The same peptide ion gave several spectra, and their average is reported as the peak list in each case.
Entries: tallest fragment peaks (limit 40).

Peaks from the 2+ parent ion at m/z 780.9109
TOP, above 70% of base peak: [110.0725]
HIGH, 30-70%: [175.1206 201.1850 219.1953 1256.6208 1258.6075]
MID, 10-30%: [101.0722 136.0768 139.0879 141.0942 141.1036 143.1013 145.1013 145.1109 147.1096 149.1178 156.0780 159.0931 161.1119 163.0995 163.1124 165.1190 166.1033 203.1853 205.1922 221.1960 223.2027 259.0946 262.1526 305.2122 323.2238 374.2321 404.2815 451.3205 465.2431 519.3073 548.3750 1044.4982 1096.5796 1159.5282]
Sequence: (+304.21)-C(+57.02)VENFVFVSR (90%)
Chemical formula: C63[13C]7H109N18[15N]O19S; Explained intensity: 15%; Cleavages seen: 3 of 9; Protein match: HTH-type transcriptional regulator GadX (gadX, P37639); Protein positions: 47-56; Order taken from the database: V2-V8
Fragment annotation: y1 +R at 175.1206, y2 +S at 262.1526, y9 at 1096.5796, b1 +(+304.21)-C(+57.02) at 465.2431, cleaved tag at 305.2122

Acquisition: The sample derives from Escherichia coli. The fragments were produced by HCD.